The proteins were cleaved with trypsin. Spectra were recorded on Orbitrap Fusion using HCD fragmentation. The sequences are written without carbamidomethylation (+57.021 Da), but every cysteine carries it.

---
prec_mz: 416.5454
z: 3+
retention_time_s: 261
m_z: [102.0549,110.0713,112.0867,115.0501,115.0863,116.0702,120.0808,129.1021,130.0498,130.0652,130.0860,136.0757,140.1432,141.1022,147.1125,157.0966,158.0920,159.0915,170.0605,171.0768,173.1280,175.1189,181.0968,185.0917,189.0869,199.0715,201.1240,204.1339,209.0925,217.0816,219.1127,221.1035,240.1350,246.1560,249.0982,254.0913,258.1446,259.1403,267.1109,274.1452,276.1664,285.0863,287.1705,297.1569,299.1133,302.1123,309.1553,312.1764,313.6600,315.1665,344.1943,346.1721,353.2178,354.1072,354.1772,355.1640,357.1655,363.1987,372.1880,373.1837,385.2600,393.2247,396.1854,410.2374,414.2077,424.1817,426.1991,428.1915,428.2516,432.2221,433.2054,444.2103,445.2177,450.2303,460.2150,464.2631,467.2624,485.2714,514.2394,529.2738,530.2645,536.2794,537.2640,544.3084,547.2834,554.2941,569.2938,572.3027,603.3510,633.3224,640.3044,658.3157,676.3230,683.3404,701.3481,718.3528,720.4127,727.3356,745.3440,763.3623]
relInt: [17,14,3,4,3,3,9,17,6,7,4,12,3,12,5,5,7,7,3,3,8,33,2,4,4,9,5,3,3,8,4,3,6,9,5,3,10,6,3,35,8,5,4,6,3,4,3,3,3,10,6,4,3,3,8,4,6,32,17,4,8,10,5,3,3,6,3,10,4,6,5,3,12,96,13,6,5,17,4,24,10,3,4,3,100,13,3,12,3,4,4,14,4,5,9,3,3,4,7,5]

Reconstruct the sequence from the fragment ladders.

Precursor: m/z 416.5454; charge: 3+; neutral mass: 1246.614 Da.

Here is the y series, read from the C-terminus and starting from water plus a proton (19.018):
y1 175.1189: +156.1011 = R
y2 276.1664: +101.0475 = T
y3 363.1987: +87.0323 = S
y4 450.2303: +87.0316 = S
y5 547.2834: +97.0531 = P
y6 676.3230: +129.0396 = E
y7 763.3623: +87.0393 = S
Step from the final y ion to the whole peptide (MH+): 484.26 = a stretch of undetermined residues

b ions in order from the N-terminus, measured from a proton (1.007):
b(n) 372.1880: +371.1807 = a stretch of undetermined residues
b(n) 485.2714: +113.0834 = L/I
b(n) 572.3027: +87.0313 = S
b(n) 701.3481: +129.0454 = E

Putting the steps together: [371.1807]LSEPSSTR. This is not a full sequence. I and L are not distinguished.

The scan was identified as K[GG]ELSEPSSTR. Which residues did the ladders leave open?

371.1807 = K[GG]E (calculated 371.180)
Whole peptide: calculated 1246.615 Da, measured 1246.614.

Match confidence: very strong, 99%
Peak identities: y1 175.1189; y2 276.1664; y3 363.1987; y4 450.2303; y5 547.2834; y5++ 274.1452; y6 676.3230; y7 763.3623; b2 372.1880; b3 485.2714; b4 572.3027; b5 701.3481; b9++ 537.2640; y1-NH3 158.0920; y2-NH3 259.1403; y3-NH3 346.1721; y4-H2O 432.2221; y4-NH3 433.2054; y5-H2O 529.2738; y6-H2O 658.3157; y7-H2O 745.3440; b2-H2O 354.1772; b2-NH3 355.1640; b3-H2O 467.2624; b4-H2O 554.2941; b5-H2O 683.3404; a2 344.1943; a4 544.3084; PS-CO internal 157.0966; ST-H2O internal 171.0768; LS-CO internal 173.1280; PS internal 185.0917; ST internal 189.0869; SE-H2O internal 199.0715; LS internal 201.1240; SE internal 217.0816; E immonium 102.0549; R-NH3 immonium 112.0867